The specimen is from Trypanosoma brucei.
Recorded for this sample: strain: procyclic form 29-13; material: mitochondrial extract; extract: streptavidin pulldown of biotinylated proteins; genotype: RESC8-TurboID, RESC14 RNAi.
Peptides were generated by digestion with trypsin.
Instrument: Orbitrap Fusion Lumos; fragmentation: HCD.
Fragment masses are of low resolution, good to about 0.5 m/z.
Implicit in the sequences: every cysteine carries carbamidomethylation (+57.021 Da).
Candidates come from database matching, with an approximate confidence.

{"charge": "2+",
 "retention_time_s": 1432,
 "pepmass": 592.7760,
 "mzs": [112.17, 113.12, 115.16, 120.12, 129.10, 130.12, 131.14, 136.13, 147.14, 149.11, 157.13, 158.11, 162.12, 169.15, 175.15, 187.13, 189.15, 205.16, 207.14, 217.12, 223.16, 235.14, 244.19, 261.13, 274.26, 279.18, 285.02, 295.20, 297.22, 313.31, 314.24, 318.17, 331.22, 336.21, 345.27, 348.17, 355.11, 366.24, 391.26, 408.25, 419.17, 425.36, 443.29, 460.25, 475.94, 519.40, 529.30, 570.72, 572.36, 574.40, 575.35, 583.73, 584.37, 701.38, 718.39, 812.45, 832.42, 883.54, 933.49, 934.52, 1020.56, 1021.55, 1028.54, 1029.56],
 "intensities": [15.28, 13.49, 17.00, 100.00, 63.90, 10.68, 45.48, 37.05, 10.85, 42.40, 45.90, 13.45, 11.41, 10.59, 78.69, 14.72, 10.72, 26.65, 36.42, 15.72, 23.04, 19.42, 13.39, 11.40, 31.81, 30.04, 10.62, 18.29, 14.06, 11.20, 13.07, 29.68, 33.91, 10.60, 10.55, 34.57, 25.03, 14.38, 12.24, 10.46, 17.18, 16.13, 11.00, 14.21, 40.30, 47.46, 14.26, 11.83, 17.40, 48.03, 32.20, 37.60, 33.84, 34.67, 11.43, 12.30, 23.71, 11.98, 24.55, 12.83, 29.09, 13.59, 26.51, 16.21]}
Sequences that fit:
1. FSTMEEERR (prob. 0.99)
Mods: none | Elemental formula: C48H77N15O18S | Monoisotopic mass: 1183.5292 Da | Matched intensity: 37% | Bonds covered: 8 of 8 | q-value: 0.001 | Precursor neutral mass: 1183.537 Da | Stretches of unproven order: none
Ions assigned:
  175.15 y1
  331.22 y2
  460.25 y3
  295.20 y4^2
  718.39 y5
  425.36 y6^2
  475.94 y7^2
  519.40 y8^2
  235.14 b2
  336.21 b3
  157.13 y1-H2O
  313.31 y2-H2O
  314.24 y2-NH3
  443.29 y3-NH3
  572.36 y4-NH3
  832.42 y6-NH3
  933.49 y7-NH3
  217.12 b2-H2O
  318.17 b3-H2O
  207.14 a2
  583.73 precursor-H2O^2
  934.52 y7-NH3 iso1